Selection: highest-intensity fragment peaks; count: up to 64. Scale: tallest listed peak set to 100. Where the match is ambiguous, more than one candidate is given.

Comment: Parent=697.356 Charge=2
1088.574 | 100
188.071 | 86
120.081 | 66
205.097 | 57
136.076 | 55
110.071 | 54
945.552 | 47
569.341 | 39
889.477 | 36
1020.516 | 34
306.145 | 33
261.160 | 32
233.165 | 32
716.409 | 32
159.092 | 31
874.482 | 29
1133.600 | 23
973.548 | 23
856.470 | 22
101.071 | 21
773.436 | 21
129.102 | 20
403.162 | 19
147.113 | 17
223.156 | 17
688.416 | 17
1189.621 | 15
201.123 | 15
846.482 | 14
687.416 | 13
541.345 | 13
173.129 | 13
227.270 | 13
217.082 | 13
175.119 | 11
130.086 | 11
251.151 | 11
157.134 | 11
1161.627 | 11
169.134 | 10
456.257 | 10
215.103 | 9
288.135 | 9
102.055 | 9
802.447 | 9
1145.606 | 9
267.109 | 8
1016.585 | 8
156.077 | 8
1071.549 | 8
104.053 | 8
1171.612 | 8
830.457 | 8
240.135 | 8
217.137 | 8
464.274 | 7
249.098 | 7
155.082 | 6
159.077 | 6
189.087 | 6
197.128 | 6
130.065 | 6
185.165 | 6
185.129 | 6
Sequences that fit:
1. RGELLFGTVDTW [fairly high, 90%]
Formula: C64H96N16O19; Monoisotopic mass: 1392.7038 Da; Bonds covered: 8 of 11; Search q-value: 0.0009; Neutral mass: 1392.697 Da; Order not fixed by the main ion series: R1-L4
Ions assigned:
1088.574 | 100 b10
188.071 | 86 unassigned
120.081 | 66 imm. F
205.097 | 57 y1
136.076 | 55 unassigned
110.071 | 54 unassigned
945.552 | 47 a9
569.341 | 39 b5
889.477 | 36 unassigned
1020.516 | 34 unassigned
306.145 | 33 y2
261.160 | 32 unassigned
233.165 | 32 unassigned
716.409 | 32 b6
159.092 | 31 imm. W
874.482 | 29 b8
1133.600 | 23 unassigned
973.548 | 23 b9
856.470 | 22 b8-18
101.071 | 21 unassigned
773.436 | 21 b7
129.102 | 20 unassigned
403.162 | 19 y3-18
147.113 | 17 unassigned
223.156 | 17 unassigned
688.416 | 17 a6
1189.621 | 15 b11
201.123 | 15 unassigned
846.482 | 14 a8
687.416 | 13 unassigned
541.345 | 13 a5
173.129 | 13 unassigned
227.270 | 13 unassigned
217.082 | 13 unassigned
175.119 | 11 unassigned
130.086 | 11 unassigned
251.151 | 11 unassigned
157.134 | 11 unassigned
1161.627 | 11 a11
169.134 | 10 unassigned
456.257 | 10 b4
215.103 | 9 unassigned
288.135 | 9 y2-18
102.055 | 9 imm. E
802.447 | 9 unassigned
1145.606 | 9 unassigned
267.109 | 8 unassigned
1016.585 | 8 unassigned
156.077 | 8 unassigned
1071.549 | 8 b10-17
104.053 | 8 unassigned
1171.612 | 8 b11-18
830.457 | 8 unassigned
240.135 | 8 unassigned
217.137 | 8 unassigned
464.274 | 7 unassigned
249.098 | 7 unassigned
155.082 | 6 unassigned
159.077 | 6 unassigned
189.087 | 6 unassigned
197.128 | 6 unassigned
130.065 | 6 unassigned
185.165 | 6 unassigned
185.129 | 6 unassigned

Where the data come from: Peptides were produced with trypsin as the protease. The method of fragmentation was HCD.